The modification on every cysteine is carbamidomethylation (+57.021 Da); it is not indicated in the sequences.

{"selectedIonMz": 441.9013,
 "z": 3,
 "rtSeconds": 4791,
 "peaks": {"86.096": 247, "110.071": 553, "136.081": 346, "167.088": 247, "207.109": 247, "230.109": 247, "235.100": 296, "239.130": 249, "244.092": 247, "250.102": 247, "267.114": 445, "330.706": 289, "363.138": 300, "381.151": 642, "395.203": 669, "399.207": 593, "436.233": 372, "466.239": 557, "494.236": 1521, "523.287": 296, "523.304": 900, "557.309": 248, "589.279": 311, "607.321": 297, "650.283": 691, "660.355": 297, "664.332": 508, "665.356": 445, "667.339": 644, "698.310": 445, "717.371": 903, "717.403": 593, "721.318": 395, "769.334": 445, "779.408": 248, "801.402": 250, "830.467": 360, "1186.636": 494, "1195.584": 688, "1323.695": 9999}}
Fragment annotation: 523.304 y4, 660.355 y5 +H, 717.371 y6 +G, 830.467 y7 +I, 1186.636 y10 +ENI, 267.114 b2 +HE, 381.151 b3 +N, 494.236 b4 +I, 607.321 b5 +I, 664.332 b6 +G, 801.402 b7 +H, 363.138 b3-18, 466.239 a4, 436.233 parent-17^3, 1323.695 parent, 86.096 Imm-L/I, 110.071 Imm-H
Likeliest peptide: HENIIGHGYRK, probability 99%
Modifications: none | Chemical formula: C58H90N20O16 | Intensity explained: 67% | Protein: Malate:quinone oxidoreductase (mqo, O24913) | Measured neutral mass: 1322.682 Da

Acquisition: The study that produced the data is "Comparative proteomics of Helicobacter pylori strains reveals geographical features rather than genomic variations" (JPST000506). Recorded for this sample: organism: Helicobacter pylori. The protein sample was treated with trypsin for digestion.